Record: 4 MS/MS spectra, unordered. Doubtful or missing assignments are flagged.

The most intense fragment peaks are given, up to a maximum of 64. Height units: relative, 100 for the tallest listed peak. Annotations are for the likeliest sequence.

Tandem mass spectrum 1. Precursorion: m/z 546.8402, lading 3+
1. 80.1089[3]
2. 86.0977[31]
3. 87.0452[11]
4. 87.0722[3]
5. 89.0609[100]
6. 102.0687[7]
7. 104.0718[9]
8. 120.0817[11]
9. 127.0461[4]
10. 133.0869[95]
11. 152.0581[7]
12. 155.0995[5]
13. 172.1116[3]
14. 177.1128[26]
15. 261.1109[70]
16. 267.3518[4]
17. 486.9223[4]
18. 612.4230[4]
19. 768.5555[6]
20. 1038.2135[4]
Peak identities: none
Peptide call: none found

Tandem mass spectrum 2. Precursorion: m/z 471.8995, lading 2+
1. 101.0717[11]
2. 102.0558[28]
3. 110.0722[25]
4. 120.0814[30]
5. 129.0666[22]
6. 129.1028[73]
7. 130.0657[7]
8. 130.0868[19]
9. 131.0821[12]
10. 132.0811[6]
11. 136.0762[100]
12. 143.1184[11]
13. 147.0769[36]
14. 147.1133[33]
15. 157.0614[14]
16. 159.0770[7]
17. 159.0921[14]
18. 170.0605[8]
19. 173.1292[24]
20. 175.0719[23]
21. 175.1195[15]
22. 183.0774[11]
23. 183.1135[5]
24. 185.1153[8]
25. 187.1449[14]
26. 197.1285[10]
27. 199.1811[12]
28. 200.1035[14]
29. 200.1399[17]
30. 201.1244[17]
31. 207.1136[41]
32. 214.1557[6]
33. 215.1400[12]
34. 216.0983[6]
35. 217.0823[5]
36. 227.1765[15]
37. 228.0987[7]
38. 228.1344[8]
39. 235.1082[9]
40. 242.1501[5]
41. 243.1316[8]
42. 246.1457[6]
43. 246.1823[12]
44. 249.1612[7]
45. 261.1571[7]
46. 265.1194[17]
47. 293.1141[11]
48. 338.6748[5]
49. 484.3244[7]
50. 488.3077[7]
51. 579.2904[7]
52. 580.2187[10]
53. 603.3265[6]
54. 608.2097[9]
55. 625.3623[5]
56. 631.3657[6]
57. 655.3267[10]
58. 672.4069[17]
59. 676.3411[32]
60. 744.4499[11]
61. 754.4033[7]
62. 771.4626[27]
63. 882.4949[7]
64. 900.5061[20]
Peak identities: none
Peptide call: unidentified

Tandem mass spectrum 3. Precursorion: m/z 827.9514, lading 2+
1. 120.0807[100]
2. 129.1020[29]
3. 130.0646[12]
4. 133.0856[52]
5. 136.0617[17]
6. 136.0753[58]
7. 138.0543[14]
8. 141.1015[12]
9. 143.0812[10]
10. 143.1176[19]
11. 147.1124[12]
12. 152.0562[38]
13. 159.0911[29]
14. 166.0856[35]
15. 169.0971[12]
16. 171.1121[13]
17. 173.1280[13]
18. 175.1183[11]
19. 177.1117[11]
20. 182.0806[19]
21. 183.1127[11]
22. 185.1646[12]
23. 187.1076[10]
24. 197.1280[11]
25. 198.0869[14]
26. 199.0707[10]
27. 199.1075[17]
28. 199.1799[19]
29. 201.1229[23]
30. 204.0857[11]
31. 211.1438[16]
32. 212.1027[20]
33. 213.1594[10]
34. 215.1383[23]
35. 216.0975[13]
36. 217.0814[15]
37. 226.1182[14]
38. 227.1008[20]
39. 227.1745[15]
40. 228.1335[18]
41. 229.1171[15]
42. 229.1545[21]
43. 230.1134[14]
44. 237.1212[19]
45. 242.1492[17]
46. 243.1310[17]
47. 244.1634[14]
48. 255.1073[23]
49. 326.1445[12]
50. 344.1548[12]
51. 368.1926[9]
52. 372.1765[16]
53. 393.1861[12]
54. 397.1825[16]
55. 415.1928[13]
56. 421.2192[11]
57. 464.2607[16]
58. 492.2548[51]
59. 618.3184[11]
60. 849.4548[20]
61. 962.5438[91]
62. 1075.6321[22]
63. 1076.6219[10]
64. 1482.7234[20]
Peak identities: none
Peptide call: none found

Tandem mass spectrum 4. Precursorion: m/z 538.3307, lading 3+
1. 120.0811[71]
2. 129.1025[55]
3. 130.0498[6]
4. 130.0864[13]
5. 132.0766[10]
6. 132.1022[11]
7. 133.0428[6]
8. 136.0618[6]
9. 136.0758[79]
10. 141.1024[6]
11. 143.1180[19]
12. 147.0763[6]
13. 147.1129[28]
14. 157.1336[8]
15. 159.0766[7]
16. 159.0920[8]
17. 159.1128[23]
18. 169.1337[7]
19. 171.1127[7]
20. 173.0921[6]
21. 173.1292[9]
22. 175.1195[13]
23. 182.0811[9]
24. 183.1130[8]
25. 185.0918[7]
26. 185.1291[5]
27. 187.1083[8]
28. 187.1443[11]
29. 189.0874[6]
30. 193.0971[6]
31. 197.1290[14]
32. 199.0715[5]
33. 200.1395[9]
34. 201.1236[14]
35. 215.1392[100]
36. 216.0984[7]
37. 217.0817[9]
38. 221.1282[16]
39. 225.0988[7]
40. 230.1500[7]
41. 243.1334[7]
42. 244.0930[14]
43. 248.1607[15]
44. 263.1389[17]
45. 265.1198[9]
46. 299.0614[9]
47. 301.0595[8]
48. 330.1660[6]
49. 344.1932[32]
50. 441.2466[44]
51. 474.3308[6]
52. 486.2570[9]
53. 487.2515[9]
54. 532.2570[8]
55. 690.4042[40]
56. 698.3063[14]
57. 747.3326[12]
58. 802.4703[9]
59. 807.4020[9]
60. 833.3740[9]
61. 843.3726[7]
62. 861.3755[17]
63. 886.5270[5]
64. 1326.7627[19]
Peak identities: none
Peptide call: unknown

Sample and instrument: Species of origin: Mus musculus. Islets (~100 per mouse) lysed in RIPA, ethanol-precipitated, reduced/alkylated (TCEP/CAA), trypsin digested; nanoLC on 50 cm C18 column, 180 min gradient, Q Exactive Plus, top-10 data-dependent HCD, triplicate injections. Cleaved with trypsin. The peak lists were processed by MaxQuant, which moves fragments of known charge to their 1+ m/z.